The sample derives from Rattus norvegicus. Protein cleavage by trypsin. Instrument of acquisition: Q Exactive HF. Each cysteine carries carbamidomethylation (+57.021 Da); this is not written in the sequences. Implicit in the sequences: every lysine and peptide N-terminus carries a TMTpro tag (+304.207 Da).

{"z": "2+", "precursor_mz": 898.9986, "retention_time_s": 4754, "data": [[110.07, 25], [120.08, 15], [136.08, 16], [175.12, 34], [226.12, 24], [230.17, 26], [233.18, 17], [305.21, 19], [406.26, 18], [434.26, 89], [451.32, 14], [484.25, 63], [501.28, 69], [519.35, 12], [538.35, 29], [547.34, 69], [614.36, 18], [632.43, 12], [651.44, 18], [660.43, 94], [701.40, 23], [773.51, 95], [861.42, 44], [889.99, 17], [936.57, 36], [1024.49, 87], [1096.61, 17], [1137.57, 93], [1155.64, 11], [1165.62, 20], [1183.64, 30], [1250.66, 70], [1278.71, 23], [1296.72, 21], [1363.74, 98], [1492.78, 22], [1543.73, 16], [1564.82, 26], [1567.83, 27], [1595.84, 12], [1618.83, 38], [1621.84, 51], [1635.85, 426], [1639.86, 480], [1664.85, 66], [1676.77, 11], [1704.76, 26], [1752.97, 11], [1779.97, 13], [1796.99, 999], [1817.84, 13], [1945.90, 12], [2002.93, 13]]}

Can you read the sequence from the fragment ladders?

Neutral mass 1795.983 Da (precursor m/z 898.9986, 2+).

y ladder (C-terminus first), start = water + proton (19.018):
y1 175.12: +156.10 = R
y 501.28: +326.16 = an unassigned stretch
y 614.36: +113.08 = L/I
y 701.40: +87.04 = S
y 861.42: +160.02 = C(+57.02)
y 1024.49: +163.07 = Y
y 1137.57: +113.08 = L/I
y 1250.66: +113.09 = L/I
y 1363.74: +113.08 = L/I
Difference between MH+ and the last y ion: 433.25 = E with the terminal +304.21

Take a proton (1.007) as the start and read the b series from the N-terminus:
b1 434.26: +433.25 = E with the terminal +304.21
b2 547.34: +113.08 = L/I
b3 660.43: +113.09 = L/I
b4 773.51: +113.08 = L/I
b5 936.57: +163.06 = Y
b6 1096.61: +160.04 = C(+57.02)
b7 1183.64: +87.03 = S
b8 1296.72: +113.08 = L/I

These singly charged ions give only part of the sequence: ELLLYCSL[326.16 Da]R. Mass does not tell L from I, so L stands for either.

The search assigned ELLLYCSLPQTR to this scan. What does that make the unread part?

PQT accounts for the 326.16 gap (calc. 326.159).
Calculated mass 1795.983 Da; observed 1795.983 Da.

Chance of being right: 0.99
Peak labels: {"imm(Y)": 136.08, "y1": 175.12, "cleaved tag": 305.21, "a1": 406.26, "b1": 434.26, "y4-NH3": 484.25, "y4": 501.28, "a2": 519.35, "b2": 547.34, "y5": 614.36, "a3": 632.43, "b3": 660.43, "y6": 701.40, "b4": 773.51, "y7": 861.42, "prec-H2O++": 889.99, "b5": 936.57, "y8": 1024.49, "b6": 1096.61, "y9": 1137.57, "a7": 1155.64, "b7-H2O": 1165.62, "b7": 1183.64, "y10": 1250.66, "b8-H2O": 1278.71, "b8": 1296.72, "y11": 1363.74, "prec": 1796.99}